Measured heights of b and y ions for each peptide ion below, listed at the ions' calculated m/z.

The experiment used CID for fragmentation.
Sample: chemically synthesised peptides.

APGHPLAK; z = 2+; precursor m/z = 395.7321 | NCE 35
147.11|3.00% y1
169.10|5.00% b2
218.15|2.00% y2
226.12|1.00% b3
283.18|3.00% y5^2
311.69|18.99% y6^2
322.68|3.00% b7^2
360.21|100.00% y7^2
363.18|9.00% b4
428.29|17.00% y4
565.35|5.00% y5
573.31|4.00% b6
622.37|25.00% y6
644.35|8.00% b7
719.42|3.00% y7

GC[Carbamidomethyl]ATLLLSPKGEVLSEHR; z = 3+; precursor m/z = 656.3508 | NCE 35
218.06|3.00% b2
289.10|3.00% b3
312.18|5.00% y2
321.17|2.00% y5^2
370.71|2.00% y6^2
390.14|2.00% b4
441.22|3.00% y3
463.74|1.00% y8^2
503.23|4.00% b5
527.79|3.00% y9^2
528.25|15.00% y4
549.80|1.00% b11^2
576.31|21.00% y10^2
614.32|4.00% b12^2
616.31|8.00% b6
619.83|64.99% y11^2
641.34|21.00% y5
663.86|2.00% b13^2
676.37|45.00% y12^2
720.40|4.00% b14^2
729.40|9.00% b7
732.91|73.00% y13^2
740.40|4.00% y6
789.45|31.01% y14^2
816.43|4.00% b8
828.44|1.00% b16^2
839.98|68.99% y15^2
869.45|2.00% y7
875.50|100.00% y16^2
896.97|3.00% b17^2
926.47|3.00% y8
1227.64|2.00% b12
1326.71|2.00% b13

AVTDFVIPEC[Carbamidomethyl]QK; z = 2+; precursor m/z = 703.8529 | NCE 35
387.19|2.00% b4
435.20|4.00% y3
534.26|7.00% b5
564.24|2.00% y4
618.80|5.00% y10^2
633.32|25.00% b6
661.30|100.00% y5
746.41|62.01% b7
774.38|29.00% y6
843.46|1.00% b8
873.45|11.00% y7
972.50|2.00% b9
1020.52|3.00% y8
1135.55|1.00% y9
1236.59|1.00% y10

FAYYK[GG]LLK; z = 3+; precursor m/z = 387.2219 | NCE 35
147.11|14.00% y1
187.14|1.00% y3^2
219.11|18.99% b2
260.20|20.00% y2
308.21|8.00% y4^2
373.28|30.00% y3
450.73|7.00% b6^2
471.28|100.00% y6^2
507.28|22.00% b7^2
545.24|21.00% b4
615.42|7.00% y4
778.48|2.00% y5
787.38|1.00% b5
900.46|4.00% b6

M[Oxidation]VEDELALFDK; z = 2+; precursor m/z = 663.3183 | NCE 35
247.11|15.00% b2
262.14|35.01% y2
376.15|15.00% b3
409.21|100.00% y3
491.18|11.00% b4
522.29|58.01% y4
540.27|3.00% y9^2
589.80|2.00% y10^2
593.33|47.00% y5
620.22|18.01% b5
706.41|23.00% y6
733.31|21.00% b6
804.34|39.99% b7
835.46|17.00% y7
917.43|66.99% b8
950.48|40.99% y8
1064.50|54.00% b9
1079.53|85.01% y9
1178.59|11.00% y10
1179.52|13.00% b10

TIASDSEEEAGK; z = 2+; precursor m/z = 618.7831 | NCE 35
204.13|2.00% y2
215.14|16.00% b2
275.17|3.00% y3
286.18|6.00% b3
373.21|2.00% b4
404.21|2.00% y4
488.24|4.00% b5
511.72|9.00% y10^2
533.26|3.00% y5
568.26|2.00% y11^2
662.30|2.00% y6
749.33|8.00% y7
833.35|1.00% b8
864.36|9.00% y8
951.39|21.00% y9
962.39|2.00% b9
1022.43|100.00% y10
1033.43|3.00% b10
1090.45|1.00% b11

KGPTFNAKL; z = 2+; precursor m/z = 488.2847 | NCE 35
186.12|4.00% b2
260.20|13.00% y2
331.23|4.00% y3
358.69|1.00% b7^2
384.22|6.00% b4
395.73|9.00% y7^2
422.74|12.00% b8^2
424.24|2.00% y8^2
445.28|5.00% y4
531.29|9.00% b5
592.35|4.00% y5
645.34|11.00% b6
693.39|2.00% y6
716.37|100.00% b7
790.45|11.00% y7
844.47|18.01% b8
847.47|42.99% y8

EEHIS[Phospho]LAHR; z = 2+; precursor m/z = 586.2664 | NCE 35
175.12|39.99% y1
248.65|12.00% y4^2
255.12|8.00% b4^2
259.09|5.00% b2
312.18|66.99% y2
332.15|4.00% y5^2
383.21|72.02% y3
388.69|3.00% y6^2
395.16|6.00% b6^2
396.15|31.01% b3
430.68|18.01% b7^2
457.22|87.01% y7^2
496.30|62.99% y4
499.21|29.00% b8^2
509.24|54.00% b4
521.75|100.00% y8^2
663.30|91.02% y5
676.23|2.00% b5
776.38|28.00% y6
789.32|8.00% b6
860.35|21.00% b7
913.44|7.00% y7
997.41|31.01% b8
1042.48|9.00% y8

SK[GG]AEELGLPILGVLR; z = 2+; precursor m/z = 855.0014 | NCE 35
288.20|2.00% y2
330.18|4.00% b2
387.27|1.00% y3
401.21|5.00% b3
444.29|11.00% y4
530.26|4.00% b4
557.38|11.00% y5
659.30|8.00% b5
670.46|2.00% y6
767.51|100.00% y7
772.38|29.00% b6
811.49|5.00% y14^2
829.41|9.00% b7
880.60|14.00% y8
937.62|64.01% y9
942.49|52.98% b8
1050.70|23.00% y10
1152.63|6.00% b10
1179.75|14.00% y11
1265.71|8.00% b11
1308.79|12.00% y12
1322.73|1.00% b12
1379.83|20.00% y13
1421.80|4.00% b13
1534.88|3.00% b14

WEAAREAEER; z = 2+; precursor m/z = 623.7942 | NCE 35
175.12|2.00% y1
304.16|64.99% y2
316.13|4.00% b2
387.17|3.00% b3
430.71|2.00% y7^2
433.20|2.00% y3
458.20|2.00% b4
466.23|62.99% y8^2
504.24|11.00% y4
530.75|2.00% y9^2
614.30|18.99% b5
633.28|5.00% y5
743.35|8.00% b6
814.38|5.00% b7
943.43|100.00% b8
1072.47|25.00% b9

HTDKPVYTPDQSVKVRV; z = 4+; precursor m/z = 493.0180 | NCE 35
239.11|6.00% b2
251.18|2.00% y4^2
274.19|4.00% y2
281.14|4.00% b7^3
290.15|4.00% b5^2
300.71|3.00% y5^2
339.68|16.00% b6^2
343.20|4.00% y9^3
344.23|5.00% y6^2
354.14|5.00% b3
373.26|10.00% y3
376.88|2.00% y10^3
385.52|2.00% b10^3
408.26|62.01% y7^2
421.21|9.00% b7^2
431.24|1.00% y11^3
457.22|4.00% b12^3
464.26|100.00% y12^3
465.77|9.00% y8^2
471.74|12.00% b8^2
482.24|18.01% b4
496.61|3.00% y13^3
501.35|18.99% y4
514.30|58.98% y9^2
520.26|2.00% b9^2
532.94|2.00% b14^3
539.31|7.00% y14^3
564.82|31.01% y10^2
565.96|24.00% b15^3
577.78|34.01% b10^2
579.29|3.00% b5
600.42|8.00% y5
611.34|36.01% y16^3
618.00|12.00% b16^3
641.81|3.00% b11^2
646.35|85.01% y11^2
678.36|3.00% b6
685.32|5.00% b12^2
687.45|8.00% y6
695.89|7.00% y12^2
744.41|27.00% y13^2
815.51|3.00% y7
841.42|2.00% b7
942.47|1.00% b8
1027.59|4.00% y9